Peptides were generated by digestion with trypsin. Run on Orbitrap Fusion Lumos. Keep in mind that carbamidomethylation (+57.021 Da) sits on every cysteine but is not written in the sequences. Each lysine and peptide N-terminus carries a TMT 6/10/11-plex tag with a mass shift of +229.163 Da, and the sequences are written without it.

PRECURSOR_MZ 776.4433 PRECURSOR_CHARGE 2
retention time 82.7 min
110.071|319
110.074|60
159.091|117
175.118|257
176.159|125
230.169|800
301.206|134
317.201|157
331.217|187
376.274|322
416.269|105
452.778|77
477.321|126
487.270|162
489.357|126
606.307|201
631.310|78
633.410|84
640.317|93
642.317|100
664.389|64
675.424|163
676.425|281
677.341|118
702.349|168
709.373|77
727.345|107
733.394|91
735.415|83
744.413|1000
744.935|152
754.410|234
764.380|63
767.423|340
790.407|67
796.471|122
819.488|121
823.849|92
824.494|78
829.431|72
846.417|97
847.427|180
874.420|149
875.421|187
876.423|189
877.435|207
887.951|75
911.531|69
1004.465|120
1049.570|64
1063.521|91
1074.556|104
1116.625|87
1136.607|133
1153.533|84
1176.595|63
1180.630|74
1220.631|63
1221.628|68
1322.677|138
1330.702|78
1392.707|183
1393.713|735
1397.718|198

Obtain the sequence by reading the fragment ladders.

From precursor m/z 776.4433 and charge 2+, the neutral mass comes to 1550.872 Da.

y series read C-terminus first; origin at water plus a proton (19.018):
y1 376.274: +357.256 = K(+229.16)
y2 489.357: +113.083 = L/I
y? 819.488: +330.131 = residues left unassigned
y? 1049.570: +230.082 = maybe E + T; order not shown
y? 1136.607: +87.037 = S
From the last y ion up to MH+: 415.27 = maybe S + V, after taking off the terminal +229.16; order not shown

b ladder as read from the N-terminus, with a proton (1.007) as the base:
b1 317.201: +316.194 = S with the terminal +229.16
b2 416.269: +99.068 = V
b? 733.394: +317.125 = maybe M + W; order not shown
b? 790.407: +57.013 = G
b? 877.435: +87.028 = S
b? 1063.521: +186.086 = W
b? 1176.595: +113.074 = L/I
Gap between the last b ion and the whole peptide (MH+, less water): 357.27 = K(+229.16)

Together the steps give SVS[230.082 Da]GSWLK, with each open stretch written as its mass. L = Leu or Ile.

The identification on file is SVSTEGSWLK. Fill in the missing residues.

230.082 = TE (calculated 230.090)
The peptide's calculated mass is 1550.871 Da.

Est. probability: 99%
Ions assigned: y1 = 376.274; y2 = 489.357; y5 = 819.488; y7 = 1049.570; y8 = 1136.607; b1 = 317.201; b2 = 416.269; b5 = 733.394; b6 = 790.407; b7 = 877.435; b8 = 1063.521; b9 = 1176.595; immonium W = 159.091; intact tag = 230.169